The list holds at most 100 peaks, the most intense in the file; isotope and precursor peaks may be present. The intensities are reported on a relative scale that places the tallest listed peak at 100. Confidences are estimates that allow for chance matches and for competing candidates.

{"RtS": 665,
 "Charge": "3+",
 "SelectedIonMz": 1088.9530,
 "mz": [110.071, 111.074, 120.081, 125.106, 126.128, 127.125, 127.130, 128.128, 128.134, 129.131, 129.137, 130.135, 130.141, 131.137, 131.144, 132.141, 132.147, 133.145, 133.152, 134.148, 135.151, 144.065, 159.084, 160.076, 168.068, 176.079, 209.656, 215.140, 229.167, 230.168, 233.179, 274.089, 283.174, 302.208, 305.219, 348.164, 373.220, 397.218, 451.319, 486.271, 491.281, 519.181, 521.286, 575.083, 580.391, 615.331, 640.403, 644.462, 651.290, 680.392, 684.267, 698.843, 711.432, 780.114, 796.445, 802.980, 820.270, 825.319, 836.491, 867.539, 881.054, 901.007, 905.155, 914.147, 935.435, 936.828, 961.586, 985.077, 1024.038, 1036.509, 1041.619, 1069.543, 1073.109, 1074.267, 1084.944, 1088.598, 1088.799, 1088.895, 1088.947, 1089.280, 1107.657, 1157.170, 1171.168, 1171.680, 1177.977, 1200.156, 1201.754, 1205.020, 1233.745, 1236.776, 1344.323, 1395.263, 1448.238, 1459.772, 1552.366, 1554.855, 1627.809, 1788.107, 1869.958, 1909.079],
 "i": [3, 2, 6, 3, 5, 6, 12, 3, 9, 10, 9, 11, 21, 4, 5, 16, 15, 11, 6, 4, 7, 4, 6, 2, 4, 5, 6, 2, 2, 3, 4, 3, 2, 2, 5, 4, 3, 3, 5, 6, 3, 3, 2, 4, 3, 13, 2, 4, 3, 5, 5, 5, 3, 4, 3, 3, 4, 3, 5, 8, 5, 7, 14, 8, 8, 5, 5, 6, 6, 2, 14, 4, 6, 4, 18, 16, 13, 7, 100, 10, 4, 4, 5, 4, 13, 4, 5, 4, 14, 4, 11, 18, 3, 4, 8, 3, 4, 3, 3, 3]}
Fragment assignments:
- 451.32: y1
- 680.39: y3
- 1459.77: y9
- 1869.96: y13
- 1200.16: y15^2
- 985.08: b9^2
- 1041.62: b10^2
- 1171.17: b12^2
- 397.22: y4-18^2
- 1788.11: b8-18
- 126.13: reporter
- 127.13: reporter
- 127.13: reporter
- 128.13: reporter
- 128.13: reporter
- 129.13: reporter
- 129.14: reporter
- 130.14: reporter
- 130.14: reporter
- 131.14: reporter
- 131.14: reporter
- 132.14: reporter
- 132.15: reporter
- 133.15: reporter
- 133.15: reporter
- 134.15: reporter
- 135.15: reporter
Interpretation: [TMTpro]-EK[TMTpro]PK[TMTpro]PTPDYLMQLMNDK[TMTpro]
Confidence: probable, 90%
Mods: a TMTpro tag on the N-terminus, a TMTpro tag on K2, a TMTpro tag on K4 and a TMTpro tag on K17 | Elemental formula: C122[13C]28H246N26[15N]8O40S2 | Calculated monoisotopic mass: 3263.8404 Da | Matched intensity: 29% | Bond coverage: 8 of 16 | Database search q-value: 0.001 | Observed mass: 3263.837 Da | Order not shown by the fragments: E1-K2, P3-K4, P5-D8, M11-Q12, L13-M14, N15-D16

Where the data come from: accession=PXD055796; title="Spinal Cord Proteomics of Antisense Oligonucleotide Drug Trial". The sample under study is from Homo sapiens. Sample details: run type: fraction series; material: spinal cord tissue; extract: high-pH reversed-phase peptide fraction; fraction: 28. The digest was prepared with trypsin. Precursors were fragmented using HCD; instrument: Orbitrap Astral.